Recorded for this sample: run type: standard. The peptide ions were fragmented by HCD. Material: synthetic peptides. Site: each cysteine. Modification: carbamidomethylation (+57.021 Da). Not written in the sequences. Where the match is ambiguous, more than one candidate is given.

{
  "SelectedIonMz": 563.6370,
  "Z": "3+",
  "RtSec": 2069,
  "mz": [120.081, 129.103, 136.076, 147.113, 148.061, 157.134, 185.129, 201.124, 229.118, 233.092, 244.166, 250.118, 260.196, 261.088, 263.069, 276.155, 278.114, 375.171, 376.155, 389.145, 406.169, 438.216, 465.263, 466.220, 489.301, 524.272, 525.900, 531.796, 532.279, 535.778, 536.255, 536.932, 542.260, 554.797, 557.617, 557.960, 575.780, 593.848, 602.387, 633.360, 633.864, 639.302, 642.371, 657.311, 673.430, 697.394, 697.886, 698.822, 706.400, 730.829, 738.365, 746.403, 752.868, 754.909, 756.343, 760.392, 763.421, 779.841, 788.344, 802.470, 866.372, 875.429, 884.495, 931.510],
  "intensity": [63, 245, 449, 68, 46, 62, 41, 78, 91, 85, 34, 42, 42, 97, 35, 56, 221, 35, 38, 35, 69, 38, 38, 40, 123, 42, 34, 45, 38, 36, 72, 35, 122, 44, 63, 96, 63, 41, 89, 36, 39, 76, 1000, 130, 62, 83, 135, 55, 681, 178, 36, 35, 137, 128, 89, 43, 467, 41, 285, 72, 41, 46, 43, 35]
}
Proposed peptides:
1. YNQPRVEEALTQLK - very strong
Modifications: none; Measured neutral mass: 1687.889 Da; Stretches of unproven order: R5-V6, T11-Q12
What each peak is: y1+ = 147.113, y2+ = 260.196, y4+ = 489.301, y5+ = 602.387, y6+ = 673.430, y7+ = 802.470, y8+ = 931.510, y10++ = 593.848, y11++ = 642.371, y12++ = 706.400, y13++ = 763.421, b2+ = 278.114, b3+ = 406.169, y1-H2O+ = 129.103, y11-H2O++ = 633.360, y12-H2O++ = 697.394, y12-NH3++ = 697.886, y13-NH3++ = 754.909, b2-NH3+ = 261.088, b3-NH3+ = 389.145, a2+ = 250.118, precursor-NH3+++ = 557.960, AL-CO internal = 157.134, AL internal = 185.129, VE-CO internal = 201.124, VE internal = 229.118, imm. Y = 136.076, y11-H2O++ 13C = 633.864